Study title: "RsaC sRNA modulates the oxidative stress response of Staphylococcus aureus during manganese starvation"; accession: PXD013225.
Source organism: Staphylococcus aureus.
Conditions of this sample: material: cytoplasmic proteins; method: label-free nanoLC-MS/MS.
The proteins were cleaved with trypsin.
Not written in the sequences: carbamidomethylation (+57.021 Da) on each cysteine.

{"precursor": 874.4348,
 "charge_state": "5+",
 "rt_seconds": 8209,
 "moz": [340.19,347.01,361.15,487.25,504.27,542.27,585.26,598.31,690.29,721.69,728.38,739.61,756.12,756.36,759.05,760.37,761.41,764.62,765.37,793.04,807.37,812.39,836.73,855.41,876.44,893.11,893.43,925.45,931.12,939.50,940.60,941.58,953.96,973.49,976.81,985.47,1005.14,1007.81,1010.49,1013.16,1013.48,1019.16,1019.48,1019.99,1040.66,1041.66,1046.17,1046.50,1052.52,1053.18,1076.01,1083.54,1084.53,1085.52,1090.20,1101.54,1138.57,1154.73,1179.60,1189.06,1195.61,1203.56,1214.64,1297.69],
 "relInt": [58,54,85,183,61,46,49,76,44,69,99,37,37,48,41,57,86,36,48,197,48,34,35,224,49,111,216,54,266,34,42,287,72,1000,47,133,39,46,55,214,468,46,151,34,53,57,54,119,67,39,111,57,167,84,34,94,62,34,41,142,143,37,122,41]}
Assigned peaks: y4 = 504.27; y7 = 761.41; y8 = 876.44; y9 = 973.49; y9^2 = 487.25; y10 = 1101.54; y11 = 1214.64; b10 = 1083.54; b10^2 = 542.27; b19^2 = 1010.49; b22^3 = 759.05; b23^3 = 812.39; b24^3 = 855.41; b25^3 = 893.11; b26^3 = 931.12; b27^3 = 985.47; b28^3 = 1019.16; y10-NH3 = 1084.53; int. PDGSID = 585.26; b25^3 13C = 893.43
Best match: LDRPAIESSNERNNAGTGHAALCELNYTVLQPDGSIDIEK (0.90)
PTMs: only the fixed ones
Theoretical neutral mass: 4367.1088 Da
Mass error: +6.6 ppm
Explained intensity: 46%
Protein: Probable malate:quinone oxidoreductase 2 (mqo2, P65424)
Protein positions: 40-79
Taxon: Staphylococcus aureus
Order not shown by the fragments: L1-N10, E11-H19, A20-L22, G34-I36, D37-K40